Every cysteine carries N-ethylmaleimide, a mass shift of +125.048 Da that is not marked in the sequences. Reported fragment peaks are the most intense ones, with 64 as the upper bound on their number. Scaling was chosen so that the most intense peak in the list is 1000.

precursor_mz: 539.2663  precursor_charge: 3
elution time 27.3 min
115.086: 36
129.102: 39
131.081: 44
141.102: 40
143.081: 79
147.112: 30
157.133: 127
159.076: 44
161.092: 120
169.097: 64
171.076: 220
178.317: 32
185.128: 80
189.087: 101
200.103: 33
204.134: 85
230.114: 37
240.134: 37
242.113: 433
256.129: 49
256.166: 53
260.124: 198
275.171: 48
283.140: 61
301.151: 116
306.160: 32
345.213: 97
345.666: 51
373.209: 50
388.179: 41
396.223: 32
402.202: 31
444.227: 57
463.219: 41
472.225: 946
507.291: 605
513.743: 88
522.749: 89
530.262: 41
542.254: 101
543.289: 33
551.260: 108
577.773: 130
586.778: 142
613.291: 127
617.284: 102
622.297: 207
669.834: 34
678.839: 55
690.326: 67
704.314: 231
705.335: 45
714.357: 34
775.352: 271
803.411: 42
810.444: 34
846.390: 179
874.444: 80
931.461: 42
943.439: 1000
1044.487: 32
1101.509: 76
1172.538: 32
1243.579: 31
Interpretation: TSAIAAGTPAASSSHMR, 99%
Modified residues: none; Molecular formula: C65H110N22O24S; Theoretical neutral mass: 1614.7784 Da; Precursor error: -0.8 ppm; Explained intensity: 81%; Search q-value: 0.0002; Order taken from the database: T1-S2, S13-H15, M16-R17
Labelled peaks: internal AA-28 115.086; internal SA-28 131.081; internal PA-28 141.102; internal AA 143.081; internal AI-28 157.133; internal SA 159.076; a2 161.092; internal PA 169.097; b2-18 171.076; internal AI 185.128; b2 189.087; internal AAG 200.103; internal AGT 230.114; internal PAA 240.134; b3-18 242.113; internal GTP 256.129; internal AIA 256.166; b3 260.124; internal AAGT 301.151; y2 306.160; a4 345.213; b4 373.209; y7(2+) 388.179; y9-18(2+) 463.219; y9(2+) 472.225; y10-18(2+) 513.743; y10(2+) 522.749; y11-18(2+) 542.254; y11(2+) 551.260; y12-18(2+) 577.773; y12(2+) 586.778; y13-18(2+) 613.291; y5 617.284; y13(2+) 622.297; y14-18(2+) 669.834; y14(2+) 678.839; y6 704.314; y15(2+) 714.357; y7 775.352; y8 846.390; y9 943.439; y10 1044.487; y11 1101.509; y12 1172.538; y13 1243.579

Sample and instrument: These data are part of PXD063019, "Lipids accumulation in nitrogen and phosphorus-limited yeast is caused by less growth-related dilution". The study's record names Yarrowia lipolytica and Rhodotorula toruloides. Conditions of this sample: strain: IFO0880; material: cells; method: label-free data-dependent acquisition, Orbitrap Fusion Lumos. Proteins were digested with trypsin. Fragmentation was carried out by HCD.